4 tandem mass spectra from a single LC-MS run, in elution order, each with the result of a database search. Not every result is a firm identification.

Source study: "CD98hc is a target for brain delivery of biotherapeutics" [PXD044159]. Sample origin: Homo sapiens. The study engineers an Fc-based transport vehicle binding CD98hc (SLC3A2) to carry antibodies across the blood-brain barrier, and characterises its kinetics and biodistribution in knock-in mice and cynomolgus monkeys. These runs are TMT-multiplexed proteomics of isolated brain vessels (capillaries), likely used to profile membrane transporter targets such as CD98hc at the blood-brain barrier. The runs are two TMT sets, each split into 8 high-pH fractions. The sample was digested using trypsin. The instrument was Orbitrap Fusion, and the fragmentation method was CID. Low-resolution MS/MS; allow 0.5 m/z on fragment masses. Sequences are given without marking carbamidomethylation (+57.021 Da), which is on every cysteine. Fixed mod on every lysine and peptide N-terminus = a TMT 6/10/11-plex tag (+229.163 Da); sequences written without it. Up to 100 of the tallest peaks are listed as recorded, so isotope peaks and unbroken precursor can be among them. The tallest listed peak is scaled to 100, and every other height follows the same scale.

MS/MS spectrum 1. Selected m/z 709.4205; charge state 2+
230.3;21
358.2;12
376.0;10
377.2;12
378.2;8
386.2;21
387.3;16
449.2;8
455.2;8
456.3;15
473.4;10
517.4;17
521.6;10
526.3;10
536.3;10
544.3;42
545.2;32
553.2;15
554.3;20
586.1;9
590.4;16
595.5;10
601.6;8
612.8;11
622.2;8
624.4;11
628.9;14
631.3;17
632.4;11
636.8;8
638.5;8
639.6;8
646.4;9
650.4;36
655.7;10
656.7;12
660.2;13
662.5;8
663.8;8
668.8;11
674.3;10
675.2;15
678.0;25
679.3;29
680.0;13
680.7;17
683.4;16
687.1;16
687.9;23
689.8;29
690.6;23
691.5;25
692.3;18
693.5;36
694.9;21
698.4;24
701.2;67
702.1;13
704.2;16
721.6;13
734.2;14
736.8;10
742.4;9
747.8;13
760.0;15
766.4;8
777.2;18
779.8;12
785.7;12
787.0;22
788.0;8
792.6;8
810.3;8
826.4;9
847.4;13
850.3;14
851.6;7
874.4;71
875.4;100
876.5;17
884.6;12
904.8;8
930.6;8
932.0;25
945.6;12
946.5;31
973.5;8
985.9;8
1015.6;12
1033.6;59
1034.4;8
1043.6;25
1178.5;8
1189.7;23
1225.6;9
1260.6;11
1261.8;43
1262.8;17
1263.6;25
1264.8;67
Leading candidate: unassigned
Observed mass: 1416.826 Da

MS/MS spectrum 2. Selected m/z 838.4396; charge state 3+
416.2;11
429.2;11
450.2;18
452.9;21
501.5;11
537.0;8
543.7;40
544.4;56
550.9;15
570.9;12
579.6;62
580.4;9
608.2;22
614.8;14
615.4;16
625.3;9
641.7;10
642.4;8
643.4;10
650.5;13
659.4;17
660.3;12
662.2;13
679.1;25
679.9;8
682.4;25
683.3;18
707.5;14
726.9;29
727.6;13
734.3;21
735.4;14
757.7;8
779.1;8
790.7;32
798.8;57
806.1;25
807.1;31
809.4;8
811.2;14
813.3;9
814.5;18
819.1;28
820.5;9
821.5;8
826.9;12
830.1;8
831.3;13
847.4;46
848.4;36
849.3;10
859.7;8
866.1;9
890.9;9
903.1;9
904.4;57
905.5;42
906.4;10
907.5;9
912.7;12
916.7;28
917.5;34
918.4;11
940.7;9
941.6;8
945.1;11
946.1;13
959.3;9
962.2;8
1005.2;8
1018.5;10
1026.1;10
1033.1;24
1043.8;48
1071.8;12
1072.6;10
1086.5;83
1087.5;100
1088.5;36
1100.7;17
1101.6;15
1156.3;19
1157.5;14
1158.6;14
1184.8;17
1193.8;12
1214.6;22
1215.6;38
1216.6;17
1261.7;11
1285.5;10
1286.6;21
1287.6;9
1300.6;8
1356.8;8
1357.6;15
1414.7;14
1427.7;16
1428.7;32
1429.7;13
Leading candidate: no peptide assigned
Observed mass: 2512.297 Da

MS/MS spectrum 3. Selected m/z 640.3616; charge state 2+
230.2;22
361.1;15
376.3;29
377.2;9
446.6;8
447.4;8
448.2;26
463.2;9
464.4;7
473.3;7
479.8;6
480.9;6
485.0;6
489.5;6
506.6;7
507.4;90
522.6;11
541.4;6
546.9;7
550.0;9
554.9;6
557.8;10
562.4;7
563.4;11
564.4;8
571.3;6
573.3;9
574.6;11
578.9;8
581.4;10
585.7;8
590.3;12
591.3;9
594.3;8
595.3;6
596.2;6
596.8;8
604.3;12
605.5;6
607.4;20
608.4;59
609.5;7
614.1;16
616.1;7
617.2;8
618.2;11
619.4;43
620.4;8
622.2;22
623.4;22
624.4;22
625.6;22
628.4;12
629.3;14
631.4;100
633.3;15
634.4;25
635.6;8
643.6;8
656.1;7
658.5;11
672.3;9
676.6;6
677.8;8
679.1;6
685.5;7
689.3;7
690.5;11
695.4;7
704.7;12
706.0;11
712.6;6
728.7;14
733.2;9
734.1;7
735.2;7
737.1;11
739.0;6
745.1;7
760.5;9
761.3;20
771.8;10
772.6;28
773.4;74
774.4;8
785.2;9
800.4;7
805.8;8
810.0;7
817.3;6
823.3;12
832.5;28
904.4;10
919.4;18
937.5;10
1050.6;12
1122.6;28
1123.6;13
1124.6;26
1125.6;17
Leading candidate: MSPLDMK
Posterior probability: 85%
Alternatives: something else (15%)
Observed mass: 1278.709 Da
Ions assigned: b1 = 361.1; y1 = 376.3; y1 isotope = 377.2; b2 = 448.2; y2 = 507.4; y3-H2O = 604.3; y3-H2O isotope = 605.5; y3 = 622.2; prec-H2O++ = 631.4; b4 = 658.5; b5 = 773.4; b5 isotope = 774.4; y5 = 832.5; b6 = 904.4; y6 = 919.4

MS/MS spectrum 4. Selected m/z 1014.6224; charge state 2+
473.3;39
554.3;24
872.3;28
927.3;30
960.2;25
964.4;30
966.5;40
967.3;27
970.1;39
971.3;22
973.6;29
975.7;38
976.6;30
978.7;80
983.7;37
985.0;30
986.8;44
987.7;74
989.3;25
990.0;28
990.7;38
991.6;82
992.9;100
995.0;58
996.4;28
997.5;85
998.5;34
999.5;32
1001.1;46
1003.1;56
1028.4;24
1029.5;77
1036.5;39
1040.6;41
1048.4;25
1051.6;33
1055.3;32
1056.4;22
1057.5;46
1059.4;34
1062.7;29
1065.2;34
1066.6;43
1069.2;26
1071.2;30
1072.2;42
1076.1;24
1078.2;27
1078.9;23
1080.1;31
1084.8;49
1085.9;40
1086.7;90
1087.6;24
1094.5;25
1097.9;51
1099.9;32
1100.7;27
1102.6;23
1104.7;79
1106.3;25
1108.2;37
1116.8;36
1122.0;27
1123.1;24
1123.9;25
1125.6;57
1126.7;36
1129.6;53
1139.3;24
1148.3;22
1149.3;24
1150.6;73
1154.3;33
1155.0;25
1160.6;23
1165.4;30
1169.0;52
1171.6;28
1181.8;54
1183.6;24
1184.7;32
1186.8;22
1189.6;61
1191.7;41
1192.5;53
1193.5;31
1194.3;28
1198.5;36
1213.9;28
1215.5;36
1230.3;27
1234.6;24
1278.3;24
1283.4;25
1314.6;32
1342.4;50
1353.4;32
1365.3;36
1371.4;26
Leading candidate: unassigned
Observed mass: 2027.230 Da